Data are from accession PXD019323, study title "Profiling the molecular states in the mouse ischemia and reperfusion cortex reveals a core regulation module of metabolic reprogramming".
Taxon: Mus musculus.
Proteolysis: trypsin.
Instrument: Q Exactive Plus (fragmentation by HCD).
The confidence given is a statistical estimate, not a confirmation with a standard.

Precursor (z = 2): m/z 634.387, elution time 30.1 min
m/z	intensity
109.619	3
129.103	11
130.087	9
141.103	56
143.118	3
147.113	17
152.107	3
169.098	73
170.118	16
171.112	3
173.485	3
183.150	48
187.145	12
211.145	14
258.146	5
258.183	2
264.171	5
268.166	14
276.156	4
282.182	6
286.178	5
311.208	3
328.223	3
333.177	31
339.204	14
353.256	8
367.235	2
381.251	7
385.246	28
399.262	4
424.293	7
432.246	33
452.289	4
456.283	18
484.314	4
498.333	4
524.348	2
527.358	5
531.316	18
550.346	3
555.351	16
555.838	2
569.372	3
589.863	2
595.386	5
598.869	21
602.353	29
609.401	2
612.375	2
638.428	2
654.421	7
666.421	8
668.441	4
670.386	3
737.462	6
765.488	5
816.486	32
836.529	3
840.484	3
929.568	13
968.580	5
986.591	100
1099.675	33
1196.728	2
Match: APIGLK(hib)AVVGEK
Estimated confidence: 0.75
Competing matches: APLGLK(hib)AVVGEK (0.15)
Precursor neutral mass: 1266.759 Da
Peak assignments under the best match:
- 986.59: y9
- 169.10: b2
- 141.10: a2
- 183.15: internal-PI-CO
- 432.25: y4
- 1099.68: y10
- 816.49: y7
- 333.18: y3
- 602.35: y6
- 385.25: internal-GLK(hib)
- 598.87: y11^2
- 456.28: y8-H2O^2
- 531.32: y5
- 147.11: y1
- 268.17: internal-PIG
- 339.20: b4
- 211.15: internal-PI
- 929.57: y8
- 129.10: y1-H2O
- 130.09: y1-NH3
- 666.42: b6
- 424.29: a5
- 381.25: internal-PIGL
- 737.46: b7
- 282.18: b3
- 258.15: y2-H2O
- 968.58: y9-H2O
- 595.39: internal-PIGLK(hib)
- 264.17: b3-H2O
- 286.18: internal-K(hib)A
- 276.16: y2
- 399.26: internal-LK(hib)A
- 452.29: b5
- 484.31: internal-K(hib)AVV
- 498.33: internal-IGLK(hib)
- 328.22: internal-LK(hib)
- 171.11: internal-IG
- 836.53: b8
- 550.35: y10^2
- 311.21: a4
- 143.12: internal-IG-CO
- 1196.73: y11
- 589.86: y11-H2O^2
- 258.18: internal-K(hib)A-CO
- 638.43: a6